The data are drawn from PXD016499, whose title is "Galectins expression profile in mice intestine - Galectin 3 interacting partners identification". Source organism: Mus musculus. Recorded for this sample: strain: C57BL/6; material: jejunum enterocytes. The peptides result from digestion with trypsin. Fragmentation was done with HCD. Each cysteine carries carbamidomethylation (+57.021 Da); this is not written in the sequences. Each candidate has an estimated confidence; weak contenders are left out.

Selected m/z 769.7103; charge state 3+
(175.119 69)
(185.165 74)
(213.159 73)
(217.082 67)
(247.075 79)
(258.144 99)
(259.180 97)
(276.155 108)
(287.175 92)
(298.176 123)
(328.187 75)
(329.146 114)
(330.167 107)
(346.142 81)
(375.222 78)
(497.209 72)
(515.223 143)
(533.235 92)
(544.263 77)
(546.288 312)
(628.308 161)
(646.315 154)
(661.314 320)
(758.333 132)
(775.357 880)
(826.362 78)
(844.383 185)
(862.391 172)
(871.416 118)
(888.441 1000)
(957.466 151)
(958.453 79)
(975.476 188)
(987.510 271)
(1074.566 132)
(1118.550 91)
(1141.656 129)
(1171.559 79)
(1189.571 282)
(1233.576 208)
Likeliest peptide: SGTTWLSEIVDMVLNDGNVEK
P(correct): 0.99
PTMs: none; Formula: C99H159N25O36S; Error: -0.4 ppm; Matched intensity: 86%; Backbone bonds with an ion: 13 of 20; Source protein: Sulfotransferase 1B1 (Sult1b1, Q9QWG7); Residues: 49-69; Species: Mus musculus; Residues the ladder does not order: S1-W5, S7-E8, G17-N18, E20-K21
Fragment matches: {"185.165": "internal IV-CO", "213.159": "internal IV", "217.082": "internal SE", "247.075": "internal DM", "258.144": "y2-H2O", "276.155": "y2", "328.187": "internal IVD", "329.146": "b4-H2O", "330.167": "internal LSE", "346.142": "internal VDM", "375.222": "y3", "515.223": "b5-H2O", "533.235": "b5", "546.288": "y5", "628.308": "b6-H2O", "646.315": "b6", "661.314": "y6", "758.333": "y7-NH3", "775.357": "y7", "844.383": "b8-H2O", "862.391": "b8", "871.416": "y8-NH3", "888.441": "y8", "957.466": "b9-H2O", "975.476": "b9", "987.510": "y9", "1118.550": "y10", "1171.559": "b11-H2O", "1189.571": "b11", "1233.576": "y11"}